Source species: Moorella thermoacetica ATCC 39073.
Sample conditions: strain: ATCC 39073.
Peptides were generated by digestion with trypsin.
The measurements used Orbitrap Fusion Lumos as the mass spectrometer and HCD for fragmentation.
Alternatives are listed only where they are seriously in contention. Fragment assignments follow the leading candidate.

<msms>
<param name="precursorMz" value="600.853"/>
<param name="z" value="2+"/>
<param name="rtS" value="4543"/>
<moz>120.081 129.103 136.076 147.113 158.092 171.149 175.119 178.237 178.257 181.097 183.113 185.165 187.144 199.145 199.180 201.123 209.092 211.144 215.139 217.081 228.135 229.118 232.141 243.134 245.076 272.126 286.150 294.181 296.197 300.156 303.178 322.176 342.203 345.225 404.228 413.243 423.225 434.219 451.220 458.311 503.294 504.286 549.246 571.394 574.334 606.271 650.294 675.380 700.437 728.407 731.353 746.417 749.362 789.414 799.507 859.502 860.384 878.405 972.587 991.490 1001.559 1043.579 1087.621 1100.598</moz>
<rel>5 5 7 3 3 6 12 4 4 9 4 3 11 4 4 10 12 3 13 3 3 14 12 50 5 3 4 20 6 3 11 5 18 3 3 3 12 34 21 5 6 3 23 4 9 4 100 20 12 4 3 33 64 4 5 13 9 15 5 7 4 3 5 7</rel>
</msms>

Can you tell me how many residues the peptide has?
12 residues.

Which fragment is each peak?
746.417 -> y(8) | 675.380 -> y(7) | 342.203 -> b(3) | 229.118 -> b(2) | 859.502 -> y(9) | 175.119 -> y(1) | 232.141 -> y(2) | 303.178 -> y(3) | 201.123 -> a(2) | 574.334 -> y(6) | 503.294 -> y(5) | 972.587 -> y(10) | 1087.621 -> y(11) | 728.407 -> y(8)-H2O | 286.150 -> y(3)-NH3 | 404.228 -> y(4) | 413.243 -> int DLLA | 158.092 -> y(1)-NH3

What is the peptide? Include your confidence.
IDLLATAVTAGR (99%)

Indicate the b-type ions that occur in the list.
b2 and b3.

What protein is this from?
UBA/THIF-type NAD/FAD binding fold protein (Moth_1675, Q2RHW2), residues 128 to 139 (not unique: other genes encoding it, 1).